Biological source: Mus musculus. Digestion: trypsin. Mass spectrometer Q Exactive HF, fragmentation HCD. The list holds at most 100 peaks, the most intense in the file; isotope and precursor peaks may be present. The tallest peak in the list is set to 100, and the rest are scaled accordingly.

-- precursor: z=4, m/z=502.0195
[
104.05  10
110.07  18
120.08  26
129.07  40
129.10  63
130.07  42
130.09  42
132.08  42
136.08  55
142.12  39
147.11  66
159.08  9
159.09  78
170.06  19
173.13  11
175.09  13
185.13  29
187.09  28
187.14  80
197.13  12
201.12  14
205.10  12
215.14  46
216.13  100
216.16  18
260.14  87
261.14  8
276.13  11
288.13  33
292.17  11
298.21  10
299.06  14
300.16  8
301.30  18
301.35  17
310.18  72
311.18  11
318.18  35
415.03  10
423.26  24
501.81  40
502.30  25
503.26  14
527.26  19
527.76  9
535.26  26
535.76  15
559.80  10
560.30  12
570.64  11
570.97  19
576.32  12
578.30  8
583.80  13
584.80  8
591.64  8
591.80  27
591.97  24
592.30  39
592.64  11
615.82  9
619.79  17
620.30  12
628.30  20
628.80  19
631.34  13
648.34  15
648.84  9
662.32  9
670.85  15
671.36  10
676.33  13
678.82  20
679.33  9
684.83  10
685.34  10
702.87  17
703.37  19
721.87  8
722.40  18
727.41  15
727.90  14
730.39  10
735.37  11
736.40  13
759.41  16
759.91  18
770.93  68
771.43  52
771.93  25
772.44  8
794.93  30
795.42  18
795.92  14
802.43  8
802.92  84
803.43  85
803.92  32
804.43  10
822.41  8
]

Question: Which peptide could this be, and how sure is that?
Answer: ITWSIIREHM(ox)GEILYK
Confidence: very high

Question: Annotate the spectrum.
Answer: [(104.05, "imm M"), (110.07, "imm H"), (129.10, "y1-H2O"), (130.09, "y1-NH3"), (136.08, "imm Y"), (147.11, "y1"), (159.09, "imm W"), (187.14, "a2"), (197.13, "b2-H2O"), (215.14, "b2"), (292.17, "y2-H2O"), (300.16, "int. GEI"), (310.18, "y2"), (311.18, "y2 M+1"), (423.26, "y3"), (559.80, "b9-H2O(2+)"), (560.30, "b9-NH3(2+)"), (631.34, "y15(3+)"), (662.32, "b11-NH3(2+)"), (670.85, "b11(2+)"), (702.87, "y11(2+)"), (703.37, "y11(2+) M+1"), (722.40, "y6"), (727.41, "y12-CH4SO(2+)"), (727.90, "y12-CH4SO(2+) M+1"), (735.37, "b12(2+)"), (759.41, "y12(2+)"), (759.91, "y12(2+) M+1"), (770.93, "y13-CH4SO(2+)"), (771.43, "y13-CH4SO(2+) M+1"), (771.93, "y13-CH4SO(2+) M+2"), (772.44, "y13-CH4SO(2+) M+3"), (802.92, "y13(2+)"), (803.43, "y13(2+) M+1"), (803.92, "y13(2+) M+2"), (804.43, "y13(2+) M+3")]

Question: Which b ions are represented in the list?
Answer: b2, b11 and b12.